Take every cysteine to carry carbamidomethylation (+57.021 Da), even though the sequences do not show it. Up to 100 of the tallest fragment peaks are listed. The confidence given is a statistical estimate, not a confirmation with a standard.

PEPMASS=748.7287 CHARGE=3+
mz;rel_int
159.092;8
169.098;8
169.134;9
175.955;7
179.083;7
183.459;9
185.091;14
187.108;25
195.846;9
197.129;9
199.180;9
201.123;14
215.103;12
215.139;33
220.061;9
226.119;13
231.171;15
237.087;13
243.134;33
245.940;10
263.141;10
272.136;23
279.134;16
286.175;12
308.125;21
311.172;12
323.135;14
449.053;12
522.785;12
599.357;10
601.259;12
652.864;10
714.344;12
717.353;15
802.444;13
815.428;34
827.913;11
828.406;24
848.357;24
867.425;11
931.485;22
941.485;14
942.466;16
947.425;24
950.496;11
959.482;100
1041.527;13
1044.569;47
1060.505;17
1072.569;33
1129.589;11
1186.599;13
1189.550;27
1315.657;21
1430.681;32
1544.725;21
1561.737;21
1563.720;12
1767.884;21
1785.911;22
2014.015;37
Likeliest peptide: IETVRSESGIGGEDNKILDVL [99%]
PTMs: none | Molecular formula: C95H162N26O36 | Theoretical neutral mass: 2243.1645 Da | Mass error: -0.1 ppm | From protein: Solute carrier family 25 member 46 (slc-25a46, Q9U2J0) | Protein positions: 189-209 | Measured neutral mass: 2243.164 Da
Explained peaks: 187.108 int. DV-CO; 201.123 int. TV; 215.103 int. DV; 215.139 a2; 231.171 y2; 243.134 b2; 599.357 b5; 815.428 b7; 827.913 b16-H2O++; 828.406 b16-NH3++; 931.485 a9; 959.482 b9; 1044.569 a10; 1072.569 b10; 1129.589 b11; 1186.599 b12; 1315.657 b13; 1430.681 b14; 1544.725 b15; 1767.884 b17-H2O; 1785.911 b17; 2014.015 b19

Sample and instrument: Biological source: Caenorhabditis elegans. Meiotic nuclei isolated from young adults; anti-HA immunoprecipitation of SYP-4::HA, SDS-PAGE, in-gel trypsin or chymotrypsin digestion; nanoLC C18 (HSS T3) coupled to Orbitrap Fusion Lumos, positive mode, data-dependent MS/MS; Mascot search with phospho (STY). Sample conditions: strain: syp-4::ha(ie29); gfp::cosa-1(meIs8); genotype: HA-tagged SYP-4, GFP-tagged COSA-1; material: meiotic nuclei from germline; time: young adult (48 hours after L1); medium: peptone-enriched nematode growth medium with E. coli OP50; treatment: bait: anti-HA antibody (SYP-4::HA); extract: anti-HA immunoprecipitation, in-gel digestion. Proteolysis was carried out with chymotrypsin.